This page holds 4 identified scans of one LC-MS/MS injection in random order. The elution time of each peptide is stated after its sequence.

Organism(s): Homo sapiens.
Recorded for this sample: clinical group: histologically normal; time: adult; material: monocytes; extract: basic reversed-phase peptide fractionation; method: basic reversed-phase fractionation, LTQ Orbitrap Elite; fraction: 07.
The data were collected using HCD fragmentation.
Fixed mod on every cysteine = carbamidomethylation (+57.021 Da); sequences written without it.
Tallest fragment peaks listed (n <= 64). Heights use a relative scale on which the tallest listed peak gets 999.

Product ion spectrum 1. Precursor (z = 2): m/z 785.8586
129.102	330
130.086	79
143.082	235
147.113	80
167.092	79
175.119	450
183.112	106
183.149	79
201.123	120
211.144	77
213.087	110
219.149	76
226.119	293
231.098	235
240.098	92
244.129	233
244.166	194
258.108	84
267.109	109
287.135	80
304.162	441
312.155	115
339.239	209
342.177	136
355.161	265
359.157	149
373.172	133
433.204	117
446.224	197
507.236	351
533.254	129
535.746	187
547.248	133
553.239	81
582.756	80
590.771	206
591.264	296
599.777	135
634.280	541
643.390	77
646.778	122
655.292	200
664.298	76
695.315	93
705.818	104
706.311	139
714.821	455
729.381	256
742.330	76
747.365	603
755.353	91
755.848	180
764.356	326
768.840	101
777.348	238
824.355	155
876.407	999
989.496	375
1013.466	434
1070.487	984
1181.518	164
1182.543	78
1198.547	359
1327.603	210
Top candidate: (+43.01)-VTEQGHELSNEER
Assignment confidence: near certain
Explained peaks: y1 = 175.119, y2 = 304.162, y3 = 433.204, y4 = 547.248, y5 = 634.280, y6 = 747.365, y7 = 876.407, y8 = 1013.466, y8^2 = 507.236, y9 = 1070.487, y9^2 = 535.746, y10 = 1198.547, y10^2 = 599.777, y11^2 = 664.298, y12^2 = 714.821, b1 = 143.082, b2 = 244.129, b3 = 373.172, b6 = 695.315, b7 = 824.355, y2-NH3 = 287.135, y10-NH3 = 1181.518, y10-H2O^2 = 590.771, y10-NH3^2 = 591.264, y11-H2O^2 = 655.292, y12-H2O^2 = 705.818, y12-NH3^2 = 706.311, b2-H2O = 226.119, b3-H2O = 355.161, precursor-NH3^2 = 777.348, int. LS-H2O = 183.112, int. LS = 201.123, int. TE-H2O = 213.087, int. TE = 231.098, int. EQ-H2O = 240.098, int. EQ = 258.108, int. HE = 267.109, int. TEQ = 359.157
RT (min): 21.9

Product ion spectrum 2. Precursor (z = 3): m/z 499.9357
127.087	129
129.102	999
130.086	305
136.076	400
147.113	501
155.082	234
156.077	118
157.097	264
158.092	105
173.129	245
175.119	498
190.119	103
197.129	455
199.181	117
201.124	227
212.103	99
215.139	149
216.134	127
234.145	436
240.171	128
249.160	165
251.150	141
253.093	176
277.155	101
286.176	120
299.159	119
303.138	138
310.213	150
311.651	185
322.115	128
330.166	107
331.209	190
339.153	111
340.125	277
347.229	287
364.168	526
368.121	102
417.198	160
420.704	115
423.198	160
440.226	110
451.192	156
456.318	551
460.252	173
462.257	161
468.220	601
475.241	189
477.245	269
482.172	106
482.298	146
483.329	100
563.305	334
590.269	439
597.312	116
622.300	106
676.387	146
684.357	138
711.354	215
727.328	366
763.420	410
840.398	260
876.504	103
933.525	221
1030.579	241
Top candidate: KSDHPGISITDLSK
Assignment confidence: near certain
Explained peaks: y1 = 147.113, y2 = 234.145, y3 = 347.229, y4 = 462.257, y5 = 563.305, y6 = 676.387, y7 = 763.420, y8 = 876.504, y9 = 933.525, y10 = 1030.579, b2 = 216.134, b4 = 468.220, b6 = 622.300, b6^2 = 311.651, y1-H2O = 129.102, y1-NH3 = 130.086, b4-NH3 = 451.192, b6-NH3^2 = 303.138, a4 = 440.226, int. SDH-H2O = 322.115, int. ITD = 330.166, int. SDH = 340.125, int. SITD = 417.198
RT (min): 27.0

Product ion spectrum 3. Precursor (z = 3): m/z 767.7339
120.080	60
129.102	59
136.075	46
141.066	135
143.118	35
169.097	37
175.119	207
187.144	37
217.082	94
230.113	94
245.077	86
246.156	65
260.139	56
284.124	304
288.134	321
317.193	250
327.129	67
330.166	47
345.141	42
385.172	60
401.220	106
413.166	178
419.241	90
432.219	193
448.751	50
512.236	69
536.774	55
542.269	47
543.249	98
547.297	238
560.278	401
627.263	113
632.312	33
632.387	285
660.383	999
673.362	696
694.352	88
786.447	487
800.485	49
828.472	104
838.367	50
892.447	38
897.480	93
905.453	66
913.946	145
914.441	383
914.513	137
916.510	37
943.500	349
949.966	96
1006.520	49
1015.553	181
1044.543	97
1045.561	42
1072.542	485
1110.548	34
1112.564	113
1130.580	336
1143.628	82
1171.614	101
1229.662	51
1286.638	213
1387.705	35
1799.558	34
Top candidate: RYVQLPADEVDTQLLQDAAR
Assignment confidence: near certain
Explained peaks: y1 = 175.119, y2 = 246.156, y3 = 317.193, y4 = 432.219, y5 = 560.278, y6 = 673.362, y7 = 786.447, y8 = 914.513, y9 = 1015.553, y10 = 1130.580, b3 = 419.241, b4 = 547.297, b5 = 660.383, b7 = 828.472, b8 = 943.500, b9 = 1072.542, b9^2 = 536.774, b10 = 1171.614, b11 = 1286.638, b12^2 = 694.352, y5-H2O = 542.269, y5-NH3 = 543.249, y8-NH3 = 897.480, y8-H2O^2 = 448.751, y10-H2O = 1112.564, a5 = 632.387, a9 = 1044.543, int. PA = 169.097, int. DT = 217.082, int. TQ = 230.113, int. DE = 245.077, int. PAD = 284.124, int. DTQ-H2O = 327.129, int. DTQ = 345.141, int. PADE = 413.166, int. PADEV = 512.236, int. PADEVD = 627.263, Y immonium = 136.075
RT (min): 54.2

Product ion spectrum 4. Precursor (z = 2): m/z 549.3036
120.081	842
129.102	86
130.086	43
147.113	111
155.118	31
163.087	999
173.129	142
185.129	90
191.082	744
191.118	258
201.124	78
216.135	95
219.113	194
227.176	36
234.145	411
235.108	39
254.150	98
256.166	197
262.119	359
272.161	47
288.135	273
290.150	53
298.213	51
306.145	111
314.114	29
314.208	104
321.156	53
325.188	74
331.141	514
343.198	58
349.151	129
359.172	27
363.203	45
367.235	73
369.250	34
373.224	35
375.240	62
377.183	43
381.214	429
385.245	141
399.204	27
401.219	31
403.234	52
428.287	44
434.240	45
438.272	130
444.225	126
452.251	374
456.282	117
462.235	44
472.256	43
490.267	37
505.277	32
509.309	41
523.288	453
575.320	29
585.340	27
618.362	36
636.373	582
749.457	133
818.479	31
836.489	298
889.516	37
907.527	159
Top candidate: (+43.01)-FASILAAFSK
Assignment confidence: near certain
Explained peaks: y1 = 147.113, y2 = 234.145, y3 = 381.214, y4 = 452.251, y5 = 523.288, y6 = 636.373, y7 = 749.457, y8 = 836.489, y9 = 907.527, b1 = 191.082, b2 = 262.119, b3 = 349.151, b4 = 462.235, b5 = 575.320, y1-H2O = 129.102, y1-NH3 = 130.086, y2-H2O = 216.135, y3-H2O = 363.203, y4-H2O = 434.240, y5-H2O = 505.277, y6-H2O = 618.362, y8-H2O = 818.479, y9-H2O = 889.516, b3-H2O = 331.141, b4-H2O = 444.225, a1 = 163.087, a3 = 321.156, int. SI-CO = 173.129, int. LA = 185.129, int. AF-CO = 191.118, int. SI = 201.124, int. AF = 219.113, int. IL = 227.176, int. FS = 235.108, int. ASI-H2O = 254.150, int. LAA = 256.166, int. ASI = 272.161, int. AFS-H2O = 288.135, int. AAF = 290.150, int. ILA = 298.213, int. AFS = 306.145, int. SIL = 314.208, int. ILAA = 369.250, int. AAFS = 377.183, int. ASIL = 385.245, int. LAAF = 403.234, F immonium = 120.081
RT (min): 85.7